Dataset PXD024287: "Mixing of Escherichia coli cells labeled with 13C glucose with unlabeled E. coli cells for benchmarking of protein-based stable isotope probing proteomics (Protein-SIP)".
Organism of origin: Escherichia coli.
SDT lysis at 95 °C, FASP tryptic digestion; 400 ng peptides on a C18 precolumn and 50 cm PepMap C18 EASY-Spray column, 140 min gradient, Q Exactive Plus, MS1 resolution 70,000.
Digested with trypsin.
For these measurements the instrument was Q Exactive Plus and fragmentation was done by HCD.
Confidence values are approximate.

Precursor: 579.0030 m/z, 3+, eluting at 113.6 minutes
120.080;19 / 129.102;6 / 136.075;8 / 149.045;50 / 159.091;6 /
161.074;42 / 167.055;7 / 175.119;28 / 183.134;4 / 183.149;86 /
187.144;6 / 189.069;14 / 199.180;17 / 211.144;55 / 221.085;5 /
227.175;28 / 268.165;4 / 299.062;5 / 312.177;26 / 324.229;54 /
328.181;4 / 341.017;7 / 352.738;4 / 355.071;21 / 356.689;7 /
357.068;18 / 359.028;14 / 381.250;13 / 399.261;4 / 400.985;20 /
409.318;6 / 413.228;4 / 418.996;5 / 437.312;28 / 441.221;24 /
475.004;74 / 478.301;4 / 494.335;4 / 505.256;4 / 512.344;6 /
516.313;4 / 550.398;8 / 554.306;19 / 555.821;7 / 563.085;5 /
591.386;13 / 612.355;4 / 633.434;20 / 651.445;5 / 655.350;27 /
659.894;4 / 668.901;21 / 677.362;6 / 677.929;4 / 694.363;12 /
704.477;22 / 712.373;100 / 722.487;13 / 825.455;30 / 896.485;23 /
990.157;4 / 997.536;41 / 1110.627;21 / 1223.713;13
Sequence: GMPILLLTALGTIEHR - very strong
PTMs: none; Theoretical neutral mass: 1733.9862 Da; Matched intensity: 65%; Bond coverage: 13 of 15; From protein: Transcriptional regulatory protein CusR (cusR, P0AD00); Position in protein: 72-87; Measured neutral mass: 1733.987 Da; Residues the ladder does not order: G1-M2, P3-I4
Peaks accounted for: y(1) 175.12; y(2) 312.18; y(3) 441.22; y(4) 554.31; y(5) 655.35; y(5)²⁺ 328.18; y(6) 712.37; y(6)²⁺ 356.69; y(7) 825.46; y(7)²⁺ 413.23; y(8) 896.49; y(9) 997.54; y(10) 1110.63; y(10)²⁺ 555.82; y(11) 1223.71; y(11)²⁺ 612.36; y(12)²⁺ 668.90; y(14)³⁺ 516.31; b(2) 189.07; y(6)-H2O 694.36; y(12)-H2O²⁺ 659.89; a(2) 161.07; PI-CO internal 183.15; IL-CO internal 199.18; PI internal 211.14; IL internal 227.18; PIL internal 324.23; LLTA internal 399.26; PILL internal 437.31; PILLL internal 550.40; PILLLT internal 651.45